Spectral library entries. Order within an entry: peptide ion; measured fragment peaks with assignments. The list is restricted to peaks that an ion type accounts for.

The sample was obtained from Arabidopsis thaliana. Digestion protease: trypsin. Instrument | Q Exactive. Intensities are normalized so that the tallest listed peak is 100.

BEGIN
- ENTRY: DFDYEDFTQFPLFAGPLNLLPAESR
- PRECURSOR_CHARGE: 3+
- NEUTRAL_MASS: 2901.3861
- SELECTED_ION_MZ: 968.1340
175.12(8)[y1] 183.15(11)[internal PL-28] 211.14(14)[internal PL] 217.13(5)[internal FP-28] 230.11(6)[internal TQ] 235.11(18)[a2] 245.13(4)[internal FP] 262.15(13)[y2] 263.10(10)[b2] 325.18(8)[internal PLN]
358.21(9)[internal FPL] 378.13(26)[b3] 408.14(8)[internal DYE] 429.25(6)[internal PLFA] 438.27(6)[internal PLNL] 523.16(5)[internal DYED] 542.26(4)[y5-17] 555.32(13)[y10^2+] 559.28(100)[y5] 672.36(50)[y6]
785.45(21)[y7] 797.95(17)[y15^2+] 871.48(15)[y16^2+] 899.49(33)[y8] 932.33(10)[b7] 1015.36(6)[b8-18] 1109.62(45)[y10] 1143.43(6)[b9-18] 1149.62(4)[y11-17] 1161.43(7)[b9]
1166.65(68)[y11] 1237.68(38)[y12] 1290.48(8)[b10-18] 1308.50(21)[b10] 1384.76(17)[y13] 1594.88(23)[y15]
END
How sure: 99%